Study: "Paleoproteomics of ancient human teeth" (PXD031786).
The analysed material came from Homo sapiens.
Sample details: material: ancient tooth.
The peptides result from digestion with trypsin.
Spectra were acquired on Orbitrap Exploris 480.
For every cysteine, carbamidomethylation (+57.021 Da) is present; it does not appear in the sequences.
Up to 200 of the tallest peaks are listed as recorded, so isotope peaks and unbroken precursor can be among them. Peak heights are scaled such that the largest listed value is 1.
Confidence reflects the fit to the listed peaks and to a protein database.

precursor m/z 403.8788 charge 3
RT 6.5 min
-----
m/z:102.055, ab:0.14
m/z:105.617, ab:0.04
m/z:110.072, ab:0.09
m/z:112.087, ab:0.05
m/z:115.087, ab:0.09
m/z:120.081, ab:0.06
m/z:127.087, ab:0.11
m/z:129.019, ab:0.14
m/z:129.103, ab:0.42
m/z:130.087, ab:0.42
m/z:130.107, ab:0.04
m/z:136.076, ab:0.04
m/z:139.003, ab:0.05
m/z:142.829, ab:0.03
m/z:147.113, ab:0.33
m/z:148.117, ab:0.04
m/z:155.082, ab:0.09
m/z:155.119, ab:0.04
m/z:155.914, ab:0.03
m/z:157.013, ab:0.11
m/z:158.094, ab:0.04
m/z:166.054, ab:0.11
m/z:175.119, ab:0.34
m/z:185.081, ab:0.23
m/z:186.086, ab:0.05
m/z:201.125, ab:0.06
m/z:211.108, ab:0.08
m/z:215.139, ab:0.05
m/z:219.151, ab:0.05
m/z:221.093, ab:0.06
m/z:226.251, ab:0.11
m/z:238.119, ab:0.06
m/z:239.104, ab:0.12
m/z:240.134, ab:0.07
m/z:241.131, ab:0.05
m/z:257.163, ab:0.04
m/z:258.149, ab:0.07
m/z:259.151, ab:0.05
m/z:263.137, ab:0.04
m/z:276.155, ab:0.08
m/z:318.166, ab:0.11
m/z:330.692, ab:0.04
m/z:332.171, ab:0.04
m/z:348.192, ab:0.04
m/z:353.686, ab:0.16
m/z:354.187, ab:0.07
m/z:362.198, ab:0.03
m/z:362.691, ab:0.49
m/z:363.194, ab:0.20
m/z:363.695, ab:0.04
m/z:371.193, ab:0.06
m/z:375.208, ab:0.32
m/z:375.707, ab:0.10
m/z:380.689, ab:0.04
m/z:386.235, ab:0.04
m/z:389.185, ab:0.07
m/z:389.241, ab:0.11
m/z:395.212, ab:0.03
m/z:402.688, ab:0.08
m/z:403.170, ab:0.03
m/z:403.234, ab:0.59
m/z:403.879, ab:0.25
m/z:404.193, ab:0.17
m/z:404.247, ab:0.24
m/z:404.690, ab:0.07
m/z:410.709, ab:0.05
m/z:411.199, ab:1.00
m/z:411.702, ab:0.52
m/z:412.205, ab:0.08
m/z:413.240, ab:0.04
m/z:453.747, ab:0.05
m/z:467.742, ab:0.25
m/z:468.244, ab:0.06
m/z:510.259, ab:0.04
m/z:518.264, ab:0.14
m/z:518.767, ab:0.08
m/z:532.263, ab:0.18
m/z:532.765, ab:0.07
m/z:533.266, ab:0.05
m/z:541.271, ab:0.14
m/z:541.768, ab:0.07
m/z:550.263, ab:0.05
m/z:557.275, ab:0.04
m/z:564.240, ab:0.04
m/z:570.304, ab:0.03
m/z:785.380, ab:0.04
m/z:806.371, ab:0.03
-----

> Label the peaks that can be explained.
immonium E (102.055), immonium R-NH3 (112.087), y_1-H2O+ (129.103), y_1-NH3+ (130.087), y_1-H2O+ isotope (130.107), immonium Y (136.076), y_1+ (147.113), y_1+ isotope (148.117), b_2-NH3+ (241.131), y_2+ (276.155), y_7+++ (318.166), y_5++ (330.692), b_5++ (353.686), b_5++ isotope (354.187), y_3+ (389.241), y_6++ (395.212), prec+++ (403.879), b_6++ (411.199), b_6++ isotope (411.702), b_6++ 2nd isotope (412.205), b_7++ (467.742), b_7++ isotope (468.244), b_8++ (532.263), b_8++ isotope (532.765), b_8++ 2nd isotope (533.266), b_4+ (550.263), internal YERN(deam) (564.240)

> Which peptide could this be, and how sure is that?
TRYERN(deam)IEK
Posterior probability: 99%
Could also be: -